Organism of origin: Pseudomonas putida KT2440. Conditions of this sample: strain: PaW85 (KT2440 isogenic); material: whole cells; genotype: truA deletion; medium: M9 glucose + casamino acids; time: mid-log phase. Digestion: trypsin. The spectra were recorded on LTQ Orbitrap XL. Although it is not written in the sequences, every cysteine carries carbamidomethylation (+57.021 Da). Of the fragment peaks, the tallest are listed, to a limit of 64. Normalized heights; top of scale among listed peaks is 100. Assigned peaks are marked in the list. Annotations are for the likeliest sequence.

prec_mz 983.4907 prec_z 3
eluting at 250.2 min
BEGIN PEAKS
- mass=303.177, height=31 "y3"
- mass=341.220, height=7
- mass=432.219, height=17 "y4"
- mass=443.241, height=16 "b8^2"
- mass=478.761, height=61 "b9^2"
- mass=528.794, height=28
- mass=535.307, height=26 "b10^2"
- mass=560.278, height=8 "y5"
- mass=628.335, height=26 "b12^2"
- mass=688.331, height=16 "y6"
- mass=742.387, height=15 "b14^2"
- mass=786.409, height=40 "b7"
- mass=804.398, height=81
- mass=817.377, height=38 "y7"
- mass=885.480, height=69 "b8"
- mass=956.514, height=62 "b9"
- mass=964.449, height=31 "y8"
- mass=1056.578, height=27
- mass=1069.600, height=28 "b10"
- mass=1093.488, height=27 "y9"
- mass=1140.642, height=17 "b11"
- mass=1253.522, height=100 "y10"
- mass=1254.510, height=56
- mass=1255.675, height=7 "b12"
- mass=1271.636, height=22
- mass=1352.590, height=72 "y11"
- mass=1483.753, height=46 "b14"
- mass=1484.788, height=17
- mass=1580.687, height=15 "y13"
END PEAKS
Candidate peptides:
- RTAQDTIVALADLDIVCEFEQQEGAR, 0.90
Formula: C124H202N36O45S | Theoretical neutral mass: 2947.4345 Da | Precursor mass error: +5.3 ppm | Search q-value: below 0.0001 | From protein: Helix-turn-helix domain-containing protein (PP_4957, Q88D70) | Location: 40-65 | Organism: Pseudomonas putida | Residues whose order the peaks leave open: R1-I7, G24-R26